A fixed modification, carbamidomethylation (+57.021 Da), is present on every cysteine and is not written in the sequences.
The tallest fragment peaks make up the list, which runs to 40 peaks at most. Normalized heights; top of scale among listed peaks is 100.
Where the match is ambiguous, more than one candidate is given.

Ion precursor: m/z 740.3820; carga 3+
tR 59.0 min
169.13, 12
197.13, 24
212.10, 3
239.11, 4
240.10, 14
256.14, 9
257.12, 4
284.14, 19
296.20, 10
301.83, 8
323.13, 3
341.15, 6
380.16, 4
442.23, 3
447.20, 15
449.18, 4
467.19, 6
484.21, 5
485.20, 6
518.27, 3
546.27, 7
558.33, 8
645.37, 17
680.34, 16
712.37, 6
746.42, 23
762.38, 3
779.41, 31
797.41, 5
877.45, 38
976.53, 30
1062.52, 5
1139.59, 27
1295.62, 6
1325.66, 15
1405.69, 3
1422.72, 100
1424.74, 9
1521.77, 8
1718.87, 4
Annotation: y5 (558.33); y6 (645.37); y7 (746.42); y8 (877.45); y9 (976.53); y10 (1139.59); y11 (1325.66); y12 (1422.72); y13 (1521.77); b2 (257.12); b8 (797.41); y12-NH3 (1405.69); b2-H2O (239.11); b2-NH3 (240.10); b3-NH3 (341.15); b5-H2O (484.21); b5-NH3 (485.20); b7-H2O (680.34); b8-H2O (779.41); b10-H2O (1062.52); internal-PV-CO (169.13); internal-PV (197.13); internal-PW-CO (256.14); internal-PW (284.14); internal-PVV (296.20); internal-PWY (447.20); internal-VPWY (546.27)
Likeliest peptide: QQTGSPVVPWYVMTSGPTRK - firm, 99%
Formula: C99H155N27O29S
Theoretical neutral mass: 2218.1205 Da
Precursor mass error: +1.7 ppm
Intensity explained: 88%
Protein: UDP-N-acetylglucosamine diphosphorylase (SMACR_12608, A0A8S9A7S6)
Residues: 162-181
Precursor neutral mass: 2218.124 Da

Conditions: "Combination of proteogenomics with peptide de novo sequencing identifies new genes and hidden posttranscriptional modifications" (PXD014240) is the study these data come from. Origin (species): Sordaria macrospora. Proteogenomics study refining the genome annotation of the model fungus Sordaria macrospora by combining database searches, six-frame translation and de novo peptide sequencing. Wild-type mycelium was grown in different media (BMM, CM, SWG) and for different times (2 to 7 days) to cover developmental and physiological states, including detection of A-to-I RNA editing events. Experimental condition: strain: R19027 (wild type); genotype: wild type; genome: PRJNA391581; material: mycelium; time: 7 days; medium: BMM liquid medium; method: trypsin digestion, pH 8. The proteins had been digested by trypsin.